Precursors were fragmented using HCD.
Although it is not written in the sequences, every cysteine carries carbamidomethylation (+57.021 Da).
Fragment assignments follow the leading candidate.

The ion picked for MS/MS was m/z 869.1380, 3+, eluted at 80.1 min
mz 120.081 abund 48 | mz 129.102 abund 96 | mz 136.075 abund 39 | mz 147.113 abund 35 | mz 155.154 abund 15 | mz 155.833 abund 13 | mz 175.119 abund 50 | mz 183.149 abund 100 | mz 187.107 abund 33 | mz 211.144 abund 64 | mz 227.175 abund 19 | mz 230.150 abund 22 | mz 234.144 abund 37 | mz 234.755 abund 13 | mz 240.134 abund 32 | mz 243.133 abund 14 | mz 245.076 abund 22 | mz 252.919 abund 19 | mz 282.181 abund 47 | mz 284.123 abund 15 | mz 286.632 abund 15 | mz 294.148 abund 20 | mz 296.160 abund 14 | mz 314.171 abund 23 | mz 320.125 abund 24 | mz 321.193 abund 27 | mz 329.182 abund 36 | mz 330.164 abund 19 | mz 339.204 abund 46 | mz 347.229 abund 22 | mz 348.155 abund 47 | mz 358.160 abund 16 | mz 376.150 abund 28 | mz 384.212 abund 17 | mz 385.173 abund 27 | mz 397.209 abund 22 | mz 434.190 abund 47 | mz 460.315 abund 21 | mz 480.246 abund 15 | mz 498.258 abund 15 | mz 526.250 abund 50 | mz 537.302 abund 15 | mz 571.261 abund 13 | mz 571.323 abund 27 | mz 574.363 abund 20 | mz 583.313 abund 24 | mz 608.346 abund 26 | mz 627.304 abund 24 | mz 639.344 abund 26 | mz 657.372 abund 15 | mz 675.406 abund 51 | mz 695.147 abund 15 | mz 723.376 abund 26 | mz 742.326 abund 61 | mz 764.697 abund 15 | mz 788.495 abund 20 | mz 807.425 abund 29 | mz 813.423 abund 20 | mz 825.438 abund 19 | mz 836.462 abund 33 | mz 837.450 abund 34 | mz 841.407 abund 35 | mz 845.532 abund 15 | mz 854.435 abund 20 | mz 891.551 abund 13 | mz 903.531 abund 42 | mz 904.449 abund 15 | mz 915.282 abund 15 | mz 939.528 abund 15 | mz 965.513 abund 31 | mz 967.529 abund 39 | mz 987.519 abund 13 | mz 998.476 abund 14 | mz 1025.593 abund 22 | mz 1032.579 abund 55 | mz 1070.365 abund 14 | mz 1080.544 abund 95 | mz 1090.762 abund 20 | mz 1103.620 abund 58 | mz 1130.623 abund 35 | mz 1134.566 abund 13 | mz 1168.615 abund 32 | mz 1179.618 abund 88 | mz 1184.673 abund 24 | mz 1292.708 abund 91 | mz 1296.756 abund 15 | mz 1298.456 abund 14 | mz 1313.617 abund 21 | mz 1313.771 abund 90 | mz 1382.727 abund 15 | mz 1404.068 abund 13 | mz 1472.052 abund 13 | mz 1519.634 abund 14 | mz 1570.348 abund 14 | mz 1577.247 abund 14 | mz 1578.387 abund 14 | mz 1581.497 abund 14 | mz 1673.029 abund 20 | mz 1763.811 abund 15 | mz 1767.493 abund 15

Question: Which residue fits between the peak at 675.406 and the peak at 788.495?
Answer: gap=113.089; residue=leucine or isoleucine (L/I); residue mass=113.084

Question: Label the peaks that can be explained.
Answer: {"y1-H2O": 129.102, "y6": 675.406, "b3": 339.204, "y8": 903.531, "y2": 234.144, "y1": 147.113, "b8": 836.462, "b2": 240.134, "b9": 965.513, "b3-H2O": 321.193, "b6": 608.346, "b7": 723.376, "y3": 347.229, "y4": 460.315, "y7": 788.495, "y5": 574.363, "b5": 537.302, "y12²⁺": 657.372, "b6-NH3²⁺": 296.160}

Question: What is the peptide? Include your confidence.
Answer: {"(-17.03)-QKVPTADLEDVLPLAEDITNILSK": "confident"}

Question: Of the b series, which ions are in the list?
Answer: b2, b3, b5, b6, b7, b8 and b9.

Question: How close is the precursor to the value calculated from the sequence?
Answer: The calculated m/z is 869.1372, so the error is +0.9 ppm.